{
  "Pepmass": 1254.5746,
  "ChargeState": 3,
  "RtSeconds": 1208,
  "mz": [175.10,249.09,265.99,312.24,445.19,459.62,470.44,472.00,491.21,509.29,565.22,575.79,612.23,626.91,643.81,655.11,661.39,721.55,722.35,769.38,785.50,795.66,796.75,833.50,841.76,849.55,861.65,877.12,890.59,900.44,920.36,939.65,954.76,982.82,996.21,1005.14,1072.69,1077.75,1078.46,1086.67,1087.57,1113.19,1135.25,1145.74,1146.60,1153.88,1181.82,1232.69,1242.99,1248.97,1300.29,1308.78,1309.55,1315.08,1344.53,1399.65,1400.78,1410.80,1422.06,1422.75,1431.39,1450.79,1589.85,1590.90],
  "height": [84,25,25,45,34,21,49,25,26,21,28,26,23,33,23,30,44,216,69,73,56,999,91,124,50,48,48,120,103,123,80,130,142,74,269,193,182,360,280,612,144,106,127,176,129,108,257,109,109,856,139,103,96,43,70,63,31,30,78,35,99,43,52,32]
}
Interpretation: SSEPVREDSSGMHHENQTYPPYSPQAQPQAIHR via the M+1 peak
Reliability: 45%
Other contenders: SSEPVREDSSGMHHENQ[+0.9840]TYPPYSPQAQPQAIHR (20%); SSEPVREDSSGMHHEN[+0.9840]QTYPPYSPQAQPQAIHR (15%)
Protein match: Tight junction protein 1 (Tjp1, P39447)
Residues: 877-909
Species: Mus musculus
Annotated peaks for the leading candidate: {"312.24": "y2", "721.55": "y6", "849.55": "y7", "1145.74": "y10", "1232.69": "y11", "1589.85": "y14", "795.66": "y14²⁺", "877.12": "y15²⁺", "1181.82": "y20²⁺", "1344.53": "y23²⁺", "1431.39": "y25²⁺", "785.50": "b7", "900.44": "b8", "1399.65": "b13", "833.50": "b15²⁺", "890.59": "b16²⁺", "1005.14": "b18²⁺", "1086.67": "b19²⁺", "1135.25": "b20²⁺", "1308.78": "b23²⁺", "996.21": "b18-H2O²⁺", "1077.75": "b19-H2O²⁺", "175.10": "y1 or b2", "954.76": "b17²⁺ or y25³⁺", "1113.19": "y19²⁺ or b30³⁺", "1146.60": "y10+i", "1400.78": "b13+i", "1590.90": "y14+i"}

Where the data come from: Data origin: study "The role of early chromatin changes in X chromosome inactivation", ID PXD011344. The biological source of the sample is Mus musculus. Recorded for this sample: strain: TX1072 female embryonic stem cell line or derived clone; material: embryonic stem cell nuclear extract; extract: anti-FLAG immunoprecipitation, on-bead digest. Digestion was done with trypsin. The peptide ions were fragmented by HCD; the mass spectrometer was Orbitrap Fusion. Fragment m/z values are accurate only to about 0.5.